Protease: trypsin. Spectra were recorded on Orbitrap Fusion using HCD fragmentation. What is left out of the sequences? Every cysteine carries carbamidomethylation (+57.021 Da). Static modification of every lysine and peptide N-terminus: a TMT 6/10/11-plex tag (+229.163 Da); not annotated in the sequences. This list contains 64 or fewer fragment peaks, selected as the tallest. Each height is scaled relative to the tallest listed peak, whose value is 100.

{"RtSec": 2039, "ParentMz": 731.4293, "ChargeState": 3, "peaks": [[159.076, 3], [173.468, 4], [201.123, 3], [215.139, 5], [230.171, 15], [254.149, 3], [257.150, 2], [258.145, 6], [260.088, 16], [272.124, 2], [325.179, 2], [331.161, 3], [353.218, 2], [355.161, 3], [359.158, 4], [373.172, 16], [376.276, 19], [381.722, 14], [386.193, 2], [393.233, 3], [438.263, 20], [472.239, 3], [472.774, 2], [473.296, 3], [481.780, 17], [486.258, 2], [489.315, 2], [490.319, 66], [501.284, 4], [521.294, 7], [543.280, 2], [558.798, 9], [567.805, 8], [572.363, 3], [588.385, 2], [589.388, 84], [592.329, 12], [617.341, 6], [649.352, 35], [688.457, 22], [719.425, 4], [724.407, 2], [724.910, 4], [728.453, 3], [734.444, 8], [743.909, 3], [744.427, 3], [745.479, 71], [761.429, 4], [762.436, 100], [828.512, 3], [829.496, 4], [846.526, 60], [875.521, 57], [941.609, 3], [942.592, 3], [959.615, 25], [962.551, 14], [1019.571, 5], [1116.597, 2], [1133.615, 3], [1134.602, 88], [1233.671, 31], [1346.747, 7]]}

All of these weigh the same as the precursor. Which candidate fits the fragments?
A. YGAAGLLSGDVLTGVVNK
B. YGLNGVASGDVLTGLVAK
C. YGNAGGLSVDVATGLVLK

A, i.e. YGAAGLLSGDVLTGVVNK.

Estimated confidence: 99%
Marked peaks:
762.436 b6
1134.602 b10
589.388 y3
745.479 y5
490.319 y2
846.526 y6
875.521 b7
649.352 b5
1233.671 b11
959.615 y7
688.457 y4
376.276 y1
373.172 LSGD internal
260.088 SGD internal
230.171 intact tag
962.551 b8
592.329 b4
734.444 a6
1346.747 b12
521.294 b3
258.145 LSG internal
215.139 LT internal
1019.571 b9
829.496 y6-NH3
359.158 SGDV internal
572.363 y3-NH3
473.296 y2-NH3
728.453 y5-NH3
744.427 b6-H2O
942.592 y7-NH3
201.123 LS internal
393.233 b1
828.512 y6-H2O
159.076 TG internal
272.124 GDV internal
1116.597 b10-H2O